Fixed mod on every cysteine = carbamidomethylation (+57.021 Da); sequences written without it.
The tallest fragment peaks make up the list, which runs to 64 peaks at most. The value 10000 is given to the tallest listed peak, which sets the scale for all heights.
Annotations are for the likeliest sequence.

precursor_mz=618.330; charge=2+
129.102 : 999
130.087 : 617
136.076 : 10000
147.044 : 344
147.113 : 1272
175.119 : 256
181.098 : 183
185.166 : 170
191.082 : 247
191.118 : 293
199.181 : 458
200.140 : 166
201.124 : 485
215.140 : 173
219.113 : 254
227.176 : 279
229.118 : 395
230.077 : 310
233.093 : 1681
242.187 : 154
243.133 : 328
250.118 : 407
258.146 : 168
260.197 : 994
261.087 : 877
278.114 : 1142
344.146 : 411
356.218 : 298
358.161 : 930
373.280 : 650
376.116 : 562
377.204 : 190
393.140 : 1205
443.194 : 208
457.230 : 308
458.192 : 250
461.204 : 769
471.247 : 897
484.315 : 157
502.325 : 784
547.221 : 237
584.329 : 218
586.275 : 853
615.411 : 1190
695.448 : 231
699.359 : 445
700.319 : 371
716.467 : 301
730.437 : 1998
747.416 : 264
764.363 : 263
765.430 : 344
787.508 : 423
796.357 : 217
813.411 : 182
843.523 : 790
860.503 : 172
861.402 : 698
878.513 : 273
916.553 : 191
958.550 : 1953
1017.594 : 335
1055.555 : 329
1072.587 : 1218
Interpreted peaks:
| m/z | ion |
|---|---|
| 147.113 | y1+ |
| 260.197 | y2+ |
| 373.280 | y3+ |
| 502.325 | y4+ |
| 615.411 | y5+ |
| 730.437 | y6+ |
| 843.523 | y7+ |
| 958.550 | y8+ |
| 1072.587 | y9+ |
| 278.114 | b2+ |
| 393.140 | b3+ |
| 129.102 | y1-H2O+ |
| 130.087 | y1-NH3+ |
| 242.187 | y2-H2O+ |
| 484.315 | y4-H2O+ |
| 1055.555 | y9-NH3+ |
| 261.087 | b2-NH3+ |
| 376.116 | b3-NH3+ |
| 250.118 | a2+ |
| 199.181 | internal-II-CO |
| 201.124 | internal-DL-CO |
| 215.140 | internal-IE-CO |
| 227.176 | internal-II |
| 229.118 | internal-DL |
| 230.077 | internal-ND |
| 243.133 | internal-IE |
| 344.146 | internal-DLD |
| 356.218 | internal-IEI |
| 358.161 | internal-DIE |
| 457.230 | internal-DLDI |
| 458.192 | internal-NDLD |
| 471.247 | internal-LDIE |
| 136.076 | Imm-Y |
Match: YNDLDIEIIK 99%
Modified residues: none; Elemental formula: C56H90N12O19; Matched intensity: 75%; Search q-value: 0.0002; Precursor neutral mass: 1234.645 Da
Further peaks fit a co-eluting peptide: FATEATITILR (2+), giving y1+ 175.119, b2+ 219.113, y6+ 716.467, y7+ 787.508, y8+ 916.553, y9+ 1017.594

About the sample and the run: Digest: trypsin. Tandem mass spectra were obtained by HCD.